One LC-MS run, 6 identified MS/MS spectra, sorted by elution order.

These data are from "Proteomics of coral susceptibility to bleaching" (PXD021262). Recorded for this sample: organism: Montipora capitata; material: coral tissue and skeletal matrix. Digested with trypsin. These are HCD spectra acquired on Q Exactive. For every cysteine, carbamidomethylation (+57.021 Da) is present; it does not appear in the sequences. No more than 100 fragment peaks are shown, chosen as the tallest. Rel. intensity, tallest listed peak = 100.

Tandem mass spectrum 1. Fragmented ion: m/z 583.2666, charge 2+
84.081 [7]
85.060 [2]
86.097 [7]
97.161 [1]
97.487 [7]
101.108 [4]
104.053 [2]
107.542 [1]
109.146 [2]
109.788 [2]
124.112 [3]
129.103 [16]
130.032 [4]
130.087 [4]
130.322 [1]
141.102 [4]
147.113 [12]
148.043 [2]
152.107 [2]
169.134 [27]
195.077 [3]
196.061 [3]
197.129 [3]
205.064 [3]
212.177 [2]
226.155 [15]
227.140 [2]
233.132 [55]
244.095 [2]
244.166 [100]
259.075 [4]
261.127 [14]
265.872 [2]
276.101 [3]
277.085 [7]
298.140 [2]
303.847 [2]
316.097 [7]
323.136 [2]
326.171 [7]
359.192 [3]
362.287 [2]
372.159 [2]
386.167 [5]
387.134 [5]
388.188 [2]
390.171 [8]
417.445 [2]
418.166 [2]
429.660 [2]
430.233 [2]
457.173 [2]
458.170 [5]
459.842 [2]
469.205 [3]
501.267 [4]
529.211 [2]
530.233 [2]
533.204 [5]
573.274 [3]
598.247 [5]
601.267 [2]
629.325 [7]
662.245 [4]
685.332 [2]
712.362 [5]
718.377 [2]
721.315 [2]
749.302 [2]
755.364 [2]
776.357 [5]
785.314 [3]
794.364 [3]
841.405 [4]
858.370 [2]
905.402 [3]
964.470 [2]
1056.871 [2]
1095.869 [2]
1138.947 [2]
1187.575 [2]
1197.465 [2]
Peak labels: y1 +K 147.113; y2 +P 244.166; y3 +D 359.192; y4 +A 430.233; y5 +A 501.267; y7 +GA 629.325; y8 +M[Oxidation] 776.357; y9 +E 905.402; b2 +M[Oxidation]I 261.127; b3 +E 390.171; y1-H2O 129.103; y1-NH3 130.087; y2-H2O 226.155; y2-NH3 227.140; y8-CH4SO 712.362; y9-CH4SO 841.405; b2-CH4SO 197.129; b3-CH4SO 326.171; b3-H2O 372.159; b6-CH4SO 601.267; b9-CH4SO 858.370; a2 233.132; int M[Oxidation]G 205.064; int EM[Oxidation]-H2O 259.075; int M[Oxidation]GA 276.101; int EM[Oxidation] 277.085; immonium K-NH3 84.081; immonium L/I 86.097; immonium K 101.108; immonium M 104.053
Sequences that fit:
- M[Oxidation]IEM[Oxidation]GAAADPK, probability 0.99

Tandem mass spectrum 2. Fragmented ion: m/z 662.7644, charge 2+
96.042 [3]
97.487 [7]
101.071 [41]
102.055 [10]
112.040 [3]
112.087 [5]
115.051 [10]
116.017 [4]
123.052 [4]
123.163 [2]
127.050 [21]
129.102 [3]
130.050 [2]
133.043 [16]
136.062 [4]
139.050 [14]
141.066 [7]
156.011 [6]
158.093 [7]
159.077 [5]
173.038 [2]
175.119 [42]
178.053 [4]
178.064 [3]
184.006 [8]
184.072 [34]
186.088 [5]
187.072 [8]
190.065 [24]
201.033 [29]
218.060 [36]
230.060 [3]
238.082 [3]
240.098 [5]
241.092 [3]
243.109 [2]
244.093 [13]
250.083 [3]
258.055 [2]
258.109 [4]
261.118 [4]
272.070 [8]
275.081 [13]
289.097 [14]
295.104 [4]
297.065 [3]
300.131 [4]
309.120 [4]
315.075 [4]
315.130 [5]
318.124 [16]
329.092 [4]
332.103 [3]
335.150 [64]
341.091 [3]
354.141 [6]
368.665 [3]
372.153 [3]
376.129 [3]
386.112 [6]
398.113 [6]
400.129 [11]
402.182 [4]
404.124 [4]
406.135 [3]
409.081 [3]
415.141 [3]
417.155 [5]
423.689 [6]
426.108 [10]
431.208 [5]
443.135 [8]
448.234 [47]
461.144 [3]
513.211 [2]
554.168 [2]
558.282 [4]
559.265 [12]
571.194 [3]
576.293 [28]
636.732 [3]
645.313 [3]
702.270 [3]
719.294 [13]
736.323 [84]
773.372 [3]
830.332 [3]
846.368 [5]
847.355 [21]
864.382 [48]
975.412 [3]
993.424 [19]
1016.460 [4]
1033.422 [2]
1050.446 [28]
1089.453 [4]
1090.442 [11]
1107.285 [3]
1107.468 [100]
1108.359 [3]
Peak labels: y1 +R 175.119; y2 +C 335.150; y3 +L 448.234; y4 +Q 576.293; y5 +C 736.323; y5(2+) 368.665; y6 +Q 864.382; y7 +E 993.424; y8 +G 1050.446; y9 +G 1107.468; b2 +GC 218.060; b3 +G 275.081; b4 +G 332.103; b5 +E 461.144; y1-NH3 158.093; y2-NH3 318.124; y3-NH3 431.208; y4-H2O 558.282; y4-NH3 559.265; y5-NH3 719.294; y6-NH3 847.355; y7-H2O 975.412; y8-NH3 1033.422; y9-H2O 1089.453; y9-NH3 1090.442; b5-H2O 443.135; b6-H2O 571.194; a2 190.065; int GG 115.051; int GE-CO 159.077; int GE 187.072; int EQ-H2O 240.098; int GGE 244.093; int EQ 258.109; int QC 289.097; int GEQ 315.130; int GGEQ 372.153; int CQL 402.182; int CGGE 404.124; int QCQ 417.155; immonium Q 101.071; immonium E 102.055; immonium R-NH3 112.087; immonium C(cam) 133.043
Sequences that fit:
- GCGGEQCQLCR, probability 0.99

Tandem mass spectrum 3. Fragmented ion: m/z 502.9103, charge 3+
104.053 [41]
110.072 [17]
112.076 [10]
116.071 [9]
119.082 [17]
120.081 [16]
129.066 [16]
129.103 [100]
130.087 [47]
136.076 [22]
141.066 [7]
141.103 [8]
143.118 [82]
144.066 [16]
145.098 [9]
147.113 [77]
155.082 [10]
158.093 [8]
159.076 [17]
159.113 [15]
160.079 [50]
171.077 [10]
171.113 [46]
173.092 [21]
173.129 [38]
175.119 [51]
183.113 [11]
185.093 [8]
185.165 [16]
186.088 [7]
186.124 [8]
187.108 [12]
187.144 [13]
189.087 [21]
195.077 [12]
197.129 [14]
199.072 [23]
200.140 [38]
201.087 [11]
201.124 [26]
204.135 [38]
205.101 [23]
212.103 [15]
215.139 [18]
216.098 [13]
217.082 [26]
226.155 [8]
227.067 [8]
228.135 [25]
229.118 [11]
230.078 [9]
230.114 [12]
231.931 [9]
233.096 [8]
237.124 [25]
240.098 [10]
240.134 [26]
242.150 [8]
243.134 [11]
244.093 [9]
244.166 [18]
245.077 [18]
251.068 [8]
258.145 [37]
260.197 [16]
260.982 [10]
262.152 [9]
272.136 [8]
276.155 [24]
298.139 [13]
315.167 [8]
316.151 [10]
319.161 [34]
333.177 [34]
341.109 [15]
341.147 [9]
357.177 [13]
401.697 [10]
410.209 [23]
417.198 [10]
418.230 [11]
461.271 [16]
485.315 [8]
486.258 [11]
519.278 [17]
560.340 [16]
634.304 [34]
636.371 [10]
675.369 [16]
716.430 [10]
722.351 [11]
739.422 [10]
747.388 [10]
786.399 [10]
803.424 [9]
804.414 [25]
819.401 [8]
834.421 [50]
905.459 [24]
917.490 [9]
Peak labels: y1 +K 147.113; y2 +E 276.155; y3 +G 333.177; y4 +K 461.271; y5 +V 560.340; y6 +D 675.369; y7 +E 804.414; y8 +L 917.490; b2 +MT 233.096; y1-H2O 129.103; y1-NH3 130.087; y2-H2O 258.145; y3-H2O 315.167; y3-NH3 316.151; y7-H2O 786.399; a2 205.101; int NLE 357.177; immonium M 104.053
Sequences that fit:
- MTQDNLEDVKGEK, probability 0.99

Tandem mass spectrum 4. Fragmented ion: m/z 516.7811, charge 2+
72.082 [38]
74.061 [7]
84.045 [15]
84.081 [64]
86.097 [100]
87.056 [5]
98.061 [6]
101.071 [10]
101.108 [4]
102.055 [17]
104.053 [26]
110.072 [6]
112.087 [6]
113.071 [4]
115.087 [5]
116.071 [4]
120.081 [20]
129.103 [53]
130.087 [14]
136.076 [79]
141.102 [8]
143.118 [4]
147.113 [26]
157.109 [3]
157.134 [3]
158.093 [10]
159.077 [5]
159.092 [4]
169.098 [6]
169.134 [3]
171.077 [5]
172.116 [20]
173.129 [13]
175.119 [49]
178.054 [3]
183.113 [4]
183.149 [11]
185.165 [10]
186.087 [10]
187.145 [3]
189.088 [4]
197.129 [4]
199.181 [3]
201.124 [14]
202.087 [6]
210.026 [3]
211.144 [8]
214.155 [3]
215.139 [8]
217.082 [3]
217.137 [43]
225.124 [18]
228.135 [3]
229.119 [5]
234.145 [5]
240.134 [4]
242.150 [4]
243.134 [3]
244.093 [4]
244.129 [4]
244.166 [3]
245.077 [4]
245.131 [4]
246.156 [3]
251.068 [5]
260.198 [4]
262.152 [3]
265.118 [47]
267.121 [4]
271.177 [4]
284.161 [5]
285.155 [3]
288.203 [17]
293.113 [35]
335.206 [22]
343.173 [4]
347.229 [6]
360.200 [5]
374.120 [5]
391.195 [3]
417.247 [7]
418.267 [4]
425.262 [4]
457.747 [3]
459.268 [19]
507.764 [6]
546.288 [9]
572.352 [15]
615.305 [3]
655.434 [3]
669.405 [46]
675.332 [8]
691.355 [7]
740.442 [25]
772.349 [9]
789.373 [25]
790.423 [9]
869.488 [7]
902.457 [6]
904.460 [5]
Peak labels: y1 +R 175.119; y2 +A 246.156; y3 +N 360.200; y4 +V 459.268; y5 +L 572.352; y6 +P 669.405; y6(2+) 335.206; y7 +A 740.442; y8 +E 869.488; b2 +YE 293.113; y1-H2O 157.109; y1-NH3 158.093; y3-NH3 343.173; a2 265.118; int AP-CO 141.102; int AP 169.098; int PL-CO 183.149; int NA 186.087; int PL 211.144; int VNA 285.155; immonium V 72.082; immonium E-H2O 84.045; immonium L/I 86.097; immonium N 87.056; immonium E 102.055; immonium R-NH3 112.087; immonium Y 136.076
Sequences that fit:
- YEAPLVNAR, probability 0.99

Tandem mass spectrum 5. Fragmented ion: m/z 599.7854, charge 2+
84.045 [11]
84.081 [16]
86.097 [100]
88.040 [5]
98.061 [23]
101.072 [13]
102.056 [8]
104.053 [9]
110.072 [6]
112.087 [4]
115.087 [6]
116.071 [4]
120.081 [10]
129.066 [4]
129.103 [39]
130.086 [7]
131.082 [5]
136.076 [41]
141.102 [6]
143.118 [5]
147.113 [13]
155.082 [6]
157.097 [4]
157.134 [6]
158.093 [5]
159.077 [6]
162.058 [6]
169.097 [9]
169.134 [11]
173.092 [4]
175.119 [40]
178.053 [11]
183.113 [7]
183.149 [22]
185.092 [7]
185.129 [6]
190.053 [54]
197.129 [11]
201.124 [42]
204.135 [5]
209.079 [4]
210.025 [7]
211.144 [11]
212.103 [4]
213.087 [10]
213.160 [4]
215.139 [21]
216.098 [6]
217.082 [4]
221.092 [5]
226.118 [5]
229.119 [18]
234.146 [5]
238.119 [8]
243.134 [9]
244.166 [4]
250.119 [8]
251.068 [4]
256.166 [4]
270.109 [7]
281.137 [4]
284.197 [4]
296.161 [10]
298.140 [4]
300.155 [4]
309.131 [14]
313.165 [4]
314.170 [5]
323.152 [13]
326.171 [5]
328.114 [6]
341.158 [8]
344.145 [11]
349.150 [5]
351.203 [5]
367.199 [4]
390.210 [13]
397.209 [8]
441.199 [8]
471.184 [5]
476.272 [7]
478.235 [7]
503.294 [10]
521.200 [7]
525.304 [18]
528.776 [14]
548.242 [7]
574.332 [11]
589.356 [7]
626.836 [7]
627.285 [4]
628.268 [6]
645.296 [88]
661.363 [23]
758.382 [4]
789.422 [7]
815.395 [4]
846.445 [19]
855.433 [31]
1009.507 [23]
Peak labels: y1 +R 175.119; y3 +SQ 390.210; y4 +L 503.294; y5 +A 574.332; y6 +S 661.363; y7 +Q 789.422; y8 +G 846.445; y9 +Y 1009.507; b1 +[Acetyl]-M[Oxidation] 190.053; y1-NH3 158.093; a1 162.058; int YGQ 349.150; immonium Q-NH3 84.045; immonium L/I 86.097; immonium Q 101.072; immonium M 104.053; immonium R-NH3 112.087; immonium Y 136.076
Sequences that fit:
- [Acetyl]-M[Oxidation]YGQSALSQR, probability 0.90

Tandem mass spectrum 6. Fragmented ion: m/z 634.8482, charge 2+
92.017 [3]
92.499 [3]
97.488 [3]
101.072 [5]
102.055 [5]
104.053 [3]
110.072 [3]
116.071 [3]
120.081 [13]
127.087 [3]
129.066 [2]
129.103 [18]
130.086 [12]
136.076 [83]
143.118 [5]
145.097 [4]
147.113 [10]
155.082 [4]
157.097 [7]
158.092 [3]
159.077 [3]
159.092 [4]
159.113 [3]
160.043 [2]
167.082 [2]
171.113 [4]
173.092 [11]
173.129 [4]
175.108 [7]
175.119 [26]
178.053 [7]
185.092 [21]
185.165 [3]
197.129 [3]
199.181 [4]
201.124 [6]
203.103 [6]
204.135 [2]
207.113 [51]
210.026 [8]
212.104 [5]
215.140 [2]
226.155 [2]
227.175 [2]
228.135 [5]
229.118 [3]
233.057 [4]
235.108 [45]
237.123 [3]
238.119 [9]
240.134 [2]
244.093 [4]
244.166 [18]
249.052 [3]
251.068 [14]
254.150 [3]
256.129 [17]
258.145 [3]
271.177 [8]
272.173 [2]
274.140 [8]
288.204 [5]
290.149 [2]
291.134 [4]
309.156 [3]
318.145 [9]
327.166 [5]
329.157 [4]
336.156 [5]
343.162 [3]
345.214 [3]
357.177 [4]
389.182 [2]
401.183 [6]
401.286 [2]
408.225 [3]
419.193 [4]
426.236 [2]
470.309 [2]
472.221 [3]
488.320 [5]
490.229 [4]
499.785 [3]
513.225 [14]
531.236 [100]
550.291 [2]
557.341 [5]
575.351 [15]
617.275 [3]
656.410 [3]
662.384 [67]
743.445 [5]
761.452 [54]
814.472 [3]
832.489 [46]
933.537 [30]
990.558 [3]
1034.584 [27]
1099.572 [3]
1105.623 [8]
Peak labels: y1 +R 175.119; y2 +I 288.204; y3 +I 401.286; y4 +S 488.320; y5 +S 575.351; y6 +S 662.384; y7 +V 761.452; y8 +A 832.489; y9 +T 933.537; y10 +T 1034.584; y11 +A 1105.623; b2 +YA 235.108; b3 +T 336.156; y1-NH3 158.092; y2-NH3 271.177; y4-H2O 470.309; y5-H2O 557.341; y7-H2O 743.445; y8-H2O 814.472; b3-H2O 318.145; b4-H2O 419.193; b5-H2O 490.229; a2 207.113; int AV-CO 143.118; int AT-CO 145.097; int AT-H2O 155.082; int AV 171.113; int AT 173.092; int SI-CO 173.129; int TT-CO 175.108; int TT-H2O 185.092; int II-CO 199.181; int SI 201.124; int TT 203.103; int II 227.175; int AVS-H2O 240.134; int ATT-H2O 256.129; int AVS 258.145; int ATT 274.140; immonium Y 136.076
Sequences that fit:
- YATTAVSSSIIR, probability 0.99